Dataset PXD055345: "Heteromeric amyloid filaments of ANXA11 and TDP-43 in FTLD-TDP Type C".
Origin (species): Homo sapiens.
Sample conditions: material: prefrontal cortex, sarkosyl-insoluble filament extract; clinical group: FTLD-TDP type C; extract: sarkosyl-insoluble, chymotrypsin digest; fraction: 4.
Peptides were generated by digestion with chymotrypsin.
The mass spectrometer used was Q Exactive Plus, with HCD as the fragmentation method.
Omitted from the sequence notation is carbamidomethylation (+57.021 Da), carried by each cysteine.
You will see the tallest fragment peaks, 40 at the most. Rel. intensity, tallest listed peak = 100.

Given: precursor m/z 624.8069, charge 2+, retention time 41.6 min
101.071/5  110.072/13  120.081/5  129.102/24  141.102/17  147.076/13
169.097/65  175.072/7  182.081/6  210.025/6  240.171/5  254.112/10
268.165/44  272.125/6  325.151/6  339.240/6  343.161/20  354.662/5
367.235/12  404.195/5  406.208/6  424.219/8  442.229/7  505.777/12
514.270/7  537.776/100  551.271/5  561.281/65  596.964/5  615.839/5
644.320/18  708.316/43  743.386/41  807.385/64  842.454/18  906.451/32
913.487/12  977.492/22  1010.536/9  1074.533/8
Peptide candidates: {"SSPAVVM(+15.99)PTMGR": "almost certain, 99%"}
Chemical formula: C51H89N15O17S2 | Calculated mass: 1247.6002 Da | Precursor mass error: -0.8 ppm | Intensity explained: 87% | Backbone bonds with an ion: 6 of 11 | Observed mass: 1247.599 Da | Order not fixed by the main ion series: P8-R12
Peaks accounted for:
* 561.281 = y_5
* 708.316 = y_6 +M(+15.99)
* 354.662 = y_6 2+
* 807.385 = y_7 +V
* 404.195 = y_7 2+
* 906.451 = y_8 +V
* 977.492 = y_9 +A
* 1074.533 = y_10 +P
* 537.776 = y_10 2+
* 175.072 = b_2 +SS
* 272.125 = b_3 +P
* 343.161 = b_4 +A
* 442.229 = b_5 +V
* 644.320 = y_6-CH4SO
* 743.386 = y_7-CH4SO
* 842.454 = y_8-CH4SO
* 913.487 = y_9-CH4SO
* 505.777 = y_10-CH4SO 2+
* 254.112 = b_3-H2O
* 325.151 = b_4-H2O
* 424.219 = b_5-H2O
* 147.076 = a_2
* 141.102 = int PA-CO
* 169.097 = int PA
* 268.165 = int PAV
* 367.235 = int PAVV
* 514.270 = int PAVVM(+15.99)